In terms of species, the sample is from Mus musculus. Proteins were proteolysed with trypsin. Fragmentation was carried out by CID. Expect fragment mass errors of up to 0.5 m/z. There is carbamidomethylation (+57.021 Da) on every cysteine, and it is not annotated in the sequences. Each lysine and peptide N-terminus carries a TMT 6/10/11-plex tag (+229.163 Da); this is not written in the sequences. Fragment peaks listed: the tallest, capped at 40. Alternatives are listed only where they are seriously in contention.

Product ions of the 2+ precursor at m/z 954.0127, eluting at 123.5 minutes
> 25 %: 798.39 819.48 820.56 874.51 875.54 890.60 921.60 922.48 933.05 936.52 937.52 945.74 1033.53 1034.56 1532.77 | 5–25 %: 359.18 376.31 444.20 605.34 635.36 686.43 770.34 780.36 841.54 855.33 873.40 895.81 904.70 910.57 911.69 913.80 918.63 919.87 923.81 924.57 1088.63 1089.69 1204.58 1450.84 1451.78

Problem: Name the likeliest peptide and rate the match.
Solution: EVFVDVDPQASDK
ID confidence: secure

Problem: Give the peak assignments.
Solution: 359.18 is b(1), 376.31 is y(1), 605.34 is b(3), 686.43 is b(4)-H2O, 819.48 is b(5), 874.51 is y(6), 918.63 is b(6), 1033.53 is b(7), 1088.63 is y(8)

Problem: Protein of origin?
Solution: Protein arginine methyltransferase NDUFAF7, mitochondrial (Ndufaf7, Q9CWG8), residues 230 to 242.

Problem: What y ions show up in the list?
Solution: y1, y6 and y8.

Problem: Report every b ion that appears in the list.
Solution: b1, b3, b5, b6 and b7.

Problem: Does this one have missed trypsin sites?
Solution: None were missed.